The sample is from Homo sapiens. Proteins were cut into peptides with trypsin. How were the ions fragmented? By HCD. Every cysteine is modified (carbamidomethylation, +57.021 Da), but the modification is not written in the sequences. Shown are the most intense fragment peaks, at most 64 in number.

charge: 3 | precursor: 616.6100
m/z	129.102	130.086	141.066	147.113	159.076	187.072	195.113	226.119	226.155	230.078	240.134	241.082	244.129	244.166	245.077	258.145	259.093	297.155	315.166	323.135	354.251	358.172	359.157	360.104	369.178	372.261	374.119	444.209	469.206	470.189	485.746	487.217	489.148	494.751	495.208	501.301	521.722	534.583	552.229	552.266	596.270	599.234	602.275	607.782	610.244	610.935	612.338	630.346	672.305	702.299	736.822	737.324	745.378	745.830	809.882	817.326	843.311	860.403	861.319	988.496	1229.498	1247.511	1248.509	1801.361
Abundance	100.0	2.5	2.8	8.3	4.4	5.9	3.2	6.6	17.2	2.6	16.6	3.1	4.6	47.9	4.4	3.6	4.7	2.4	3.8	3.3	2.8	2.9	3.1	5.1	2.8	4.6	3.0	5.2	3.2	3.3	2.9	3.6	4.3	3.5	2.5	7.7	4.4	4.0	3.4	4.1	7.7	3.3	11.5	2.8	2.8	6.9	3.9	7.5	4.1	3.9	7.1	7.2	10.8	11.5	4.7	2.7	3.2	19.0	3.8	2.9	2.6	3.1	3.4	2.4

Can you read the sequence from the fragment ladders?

The precursor has m/z 616.6100 and charge 3+, which gives a neutral mass of 1846.808 Da.

y series read C-terminus first; origin at water plus a proton (19.018):
y1 147.113: +128.095 = K
y2 244.166: +97.053 = P
y3 372.261: +128.095 = K
y4 501.301: +129.040 = E
y5 630.346: +129.045 = E
y6 745.378: +115.032 = D
y7 860.403: +115.025 = D
y8 988.496: +128.093 = K
Gap from the last y ion to MH+: 859.32 = residues left unassigned

From a start of one proton (1.007), the b ions read from the N-terminal end:
b2 230.078: +229.071 = tentatively D + N, order unknown
b3 358.172: +128.094 = K
b4 487.217: +129.045 = E

The complement of y 988.496 lies 373.11 from b 487.217: residues left unassigned

So far the sequence reads <gap 229.071>KE<gap 373.11>KDDEEKPK, with masses in place of the unread parts.

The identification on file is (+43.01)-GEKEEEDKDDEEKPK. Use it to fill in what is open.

229.071 Da is (+43.01)-GE, whose residues add up to 229.070.
373.11 Da is EED, whose residues add up to 373.112.
Whole peptide: calculated 1846.807 Da, measured 1846.808.

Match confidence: 99%
Ion assignments:
| m/z | ion |
|---|---|
| 129.102 | y1-H2O |
| 130.086 | y1-NH3 |
| 147.113 | y1 |
| 226.155 | y2-H2O |
| 230.078 | b2 |
| 240.134 | int. EK-H2O |
| 241.082 | int. EE-H2O |
| 244.129 | int. DK |
| 244.166 | y2 |
| 245.077 | int. ED |
| 258.145 | int. EK |
| 259.093 | int. EE |
| 354.251 | y3-H2O |
| 358.172 | b3 |
| 359.157 | int. DKD |
| 360.104 | int. DDE |
| 372.261 | y3 |
| 374.119 | int. EED |
| 469.206 | b4-H2O |
| 470.189 | b4-NH3 |
| 485.746 | y8-H2O++ |
| 487.217 | b4 |
| 489.148 | int. DDEE |
| 494.751 | y8++ |
| 501.301 | y4 |
| 552.229 | b9++ |
| 552.266 | y9++ |
| 599.234 | b5-NH3 |
| 607.782 | y10-H2O++ |
| 610.935 | parent-NH3+++ |
| 612.338 | y5-H2O |
| 630.346 | y5 |
| 672.305 | y11-H2O++ |
| 736.822 | y12-H2O++ |
| 737.324 | y12-H2O++ M+1 |
| 745.378 | y6 |
| 745.830 | y12++ |
| 809.882 | y13++ |
| 860.403 | y7 |
| 988.496 | y8 |